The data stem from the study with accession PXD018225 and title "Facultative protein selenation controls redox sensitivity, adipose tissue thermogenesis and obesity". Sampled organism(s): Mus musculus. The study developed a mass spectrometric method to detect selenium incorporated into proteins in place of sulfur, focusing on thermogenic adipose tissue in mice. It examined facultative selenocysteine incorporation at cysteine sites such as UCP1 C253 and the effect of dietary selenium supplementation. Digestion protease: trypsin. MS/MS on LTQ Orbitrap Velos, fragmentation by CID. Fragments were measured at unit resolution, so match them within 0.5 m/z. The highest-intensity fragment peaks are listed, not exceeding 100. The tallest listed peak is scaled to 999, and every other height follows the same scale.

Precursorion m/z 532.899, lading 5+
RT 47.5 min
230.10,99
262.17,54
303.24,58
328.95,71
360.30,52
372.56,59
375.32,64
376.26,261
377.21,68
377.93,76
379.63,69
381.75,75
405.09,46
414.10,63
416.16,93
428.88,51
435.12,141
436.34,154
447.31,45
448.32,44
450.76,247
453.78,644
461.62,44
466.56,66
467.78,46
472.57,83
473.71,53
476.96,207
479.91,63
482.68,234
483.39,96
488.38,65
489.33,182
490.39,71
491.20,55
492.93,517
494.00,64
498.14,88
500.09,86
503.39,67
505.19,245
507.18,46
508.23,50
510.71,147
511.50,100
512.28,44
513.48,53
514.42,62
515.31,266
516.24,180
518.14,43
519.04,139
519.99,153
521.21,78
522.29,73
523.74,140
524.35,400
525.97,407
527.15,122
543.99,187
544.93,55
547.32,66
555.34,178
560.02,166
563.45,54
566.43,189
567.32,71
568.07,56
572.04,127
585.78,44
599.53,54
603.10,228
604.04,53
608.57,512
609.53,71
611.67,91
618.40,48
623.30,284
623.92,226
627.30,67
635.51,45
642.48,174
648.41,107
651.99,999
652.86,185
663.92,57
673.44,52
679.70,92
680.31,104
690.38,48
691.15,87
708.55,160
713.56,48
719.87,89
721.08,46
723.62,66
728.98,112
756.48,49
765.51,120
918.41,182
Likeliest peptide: [+229.1629]-HGGNYLLFNLSEQRPDITK[+229.1629] - 99%
Chemical formula: C114[13C]8H192N30[15N]2O34
Calculated mass: 2659.4488 Da
Matched intensity: 28%
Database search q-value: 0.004
Organism: Mus musculus
Neutral mass: 2659.459 Da
Residues whose order the peaks leave open: H1-L6, Q13-T18
Assigned peaks:
376.26 → y1
543.99 → y7++
608.57 → y8++
651.99 → y9++
435.12 → y9+++
708.55 → y10++
436.34 → b6++
492.93 → b7++
566.43 → b8++
623.30 → b9++
765.51 → y11++ or y18+++
377.21 → y1 isotope